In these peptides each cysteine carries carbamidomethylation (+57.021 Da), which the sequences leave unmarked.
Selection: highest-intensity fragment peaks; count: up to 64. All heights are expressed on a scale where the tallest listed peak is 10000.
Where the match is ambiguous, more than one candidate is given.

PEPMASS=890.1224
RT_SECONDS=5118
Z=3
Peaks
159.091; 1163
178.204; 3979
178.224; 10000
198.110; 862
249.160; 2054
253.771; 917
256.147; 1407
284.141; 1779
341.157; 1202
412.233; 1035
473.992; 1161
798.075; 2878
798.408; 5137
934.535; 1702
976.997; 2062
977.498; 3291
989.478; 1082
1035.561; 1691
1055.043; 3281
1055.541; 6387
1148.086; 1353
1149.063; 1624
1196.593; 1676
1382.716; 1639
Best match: LYPWGVVEVENPEHNDFLK(+114.04)LR
Estimated confidence: highly likely
Molecular formula: C123H182N32O35
Calculated mass: 2667.3445 Da
From protein: Septin-2 (SEPTIN2, Q15019)
Organism: Homo sapiens
Measured neutral mass: 2667.345 Da
Matched peaks: 1382.716 = y10, 976.997 = y15^2, 1055.043 = y17^2, 1148.086 = y18^2, 1196.593 = y19^2, 798.075 = y19^3, 249.160 = a2, 159.091 = imm(W), 798.408 = y19^3 iso1, 977.498 = y15^2 iso1, 1055.541 = y17^2 iso1

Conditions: Sample from Homo sapiens. The sample was digested using trypsin. Acquired on Orbitrap Fusion Lumos with HCD.